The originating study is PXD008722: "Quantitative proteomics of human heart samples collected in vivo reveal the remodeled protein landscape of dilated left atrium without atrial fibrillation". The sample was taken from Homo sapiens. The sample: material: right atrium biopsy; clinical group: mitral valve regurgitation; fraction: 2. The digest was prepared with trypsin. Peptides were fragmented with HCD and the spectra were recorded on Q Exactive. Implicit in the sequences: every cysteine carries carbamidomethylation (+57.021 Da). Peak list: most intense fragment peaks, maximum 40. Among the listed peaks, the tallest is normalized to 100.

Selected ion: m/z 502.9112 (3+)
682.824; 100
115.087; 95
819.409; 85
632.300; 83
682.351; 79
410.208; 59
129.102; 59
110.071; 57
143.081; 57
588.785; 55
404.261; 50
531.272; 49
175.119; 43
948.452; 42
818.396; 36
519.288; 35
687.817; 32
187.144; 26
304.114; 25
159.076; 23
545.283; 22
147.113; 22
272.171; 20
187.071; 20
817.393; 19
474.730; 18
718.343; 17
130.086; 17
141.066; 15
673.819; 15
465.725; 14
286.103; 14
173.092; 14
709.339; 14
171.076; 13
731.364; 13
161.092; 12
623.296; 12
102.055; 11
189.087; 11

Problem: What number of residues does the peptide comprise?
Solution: A total of 13 residues.

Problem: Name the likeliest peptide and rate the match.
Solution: AATSDLEHYDKTR
Certainty: near certain

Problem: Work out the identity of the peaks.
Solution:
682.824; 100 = y(11) 2+
115.087; 95 = a(2)
819.409; 85 = y(6)
632.300; 83 = y(10) 2+
682.351; 79 = y(5)
410.208; 59 = y(6) 2+
129.102; 59 = unknown
110.071; 57 = H immonium
143.081; 57 = b(2)
588.785; 55 = y(9) 2+
404.261; 50 = y(3)
531.272; 49 = y(8) 2+
175.119; 43 = y(1)
948.452; 42 = y(7)
818.396; 36 = unknown
519.288; 35 = y(4)
687.817; 32 = unknown
187.144; 26 = unknown
304.114; 25 = int. TSD
159.076; 23 = unknown
545.283; 22 = unknown
147.113; 22 = unknown
272.171; 20 = unknown
187.071; 20 = unknown
817.393; 19 = unknown
474.730; 18 = y(7) 2+
718.343; 17 = y(12) 2+
130.086; 17 = unknown
141.066; 15 = unknown
673.819; 15 = y(11)-H2O 2+
465.725; 14 = y(7)-H2O 2+
286.103; 14 = int. TSD-H2O
173.092; 14 = int. AT
709.339; 14 = y(12)-H2O 2+
171.076; 13 = int. TS-H2O
731.364; 13 = unknown
161.092; 12 = int. TS-CO
623.296; 12 = y(10)-H2O 2+
102.055; 11 = E immonium
189.087; 11 = int. TS

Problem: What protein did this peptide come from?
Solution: Nucleobindin-2 (NUCB2, P80303), residues 161 to 173.